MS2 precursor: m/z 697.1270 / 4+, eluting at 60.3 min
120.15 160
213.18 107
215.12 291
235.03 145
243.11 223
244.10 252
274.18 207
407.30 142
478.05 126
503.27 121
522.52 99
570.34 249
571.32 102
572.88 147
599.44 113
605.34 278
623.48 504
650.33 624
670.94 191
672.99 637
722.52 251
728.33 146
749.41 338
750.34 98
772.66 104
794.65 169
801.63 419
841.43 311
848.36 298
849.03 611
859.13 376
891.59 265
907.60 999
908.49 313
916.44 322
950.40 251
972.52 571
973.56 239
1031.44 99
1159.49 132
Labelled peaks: 907.60 (y17++), 672.99 (y12++), 972.52 (b8), 623.48 (y11++), 801.63 (y15++), 859.13 (y16++), 841.43 (b7), 215.12 (a2), 605.34 (y17+++), 891.59 (y24+++), 722.52 (y13++), 973.56 (b8 isotope), 243.11 (b2), 728.33 (b6), 772.66 (y21+++ or y14++), 522.52 (y9++)
Peptide: IELDRTIMPDGTVVTTVTTVQSRPR - 0.99
Modifications: none
Precursor mass error: -0.5 ppm
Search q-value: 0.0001

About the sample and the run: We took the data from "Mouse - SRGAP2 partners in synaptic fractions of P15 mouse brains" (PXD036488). Source species: Mus musculus. Experimental condition: strain: Swiss; material: brain synaptic membrane fraction; time: postnatal day 15; extract: co-immunoprecipitation, on-bead tryptic digest. Digest: trypsin. Which instrument and fragmentation? Orbitrap Fusion and HCD. MS2 resolution: low (0.5 m/z tolerance).